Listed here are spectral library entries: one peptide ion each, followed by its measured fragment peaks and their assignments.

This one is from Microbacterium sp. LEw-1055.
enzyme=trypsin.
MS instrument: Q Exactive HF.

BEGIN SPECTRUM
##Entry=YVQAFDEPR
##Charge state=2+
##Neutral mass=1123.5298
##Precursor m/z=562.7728
        m/z  intensidad  asignación
     84.045       0.111   imm E-H2O
     84.081       0.087
     86.097       0.163
     95.906       0.085
    101.071       0.136       imm Q
    120.081       0.148       imm F
    129.103       0.117
    136.076       1.000       imm Y
    158.091       0.085      y1-NH3
    175.119       0.266          y1
    214.099       0.081
    235.143       0.455          a2
    272.172       0.706          y2
    401.213       0.112          y3
    516.237       0.094          y4
    734.341       0.255          y6
END SPECTRUM
Probability correct: 99%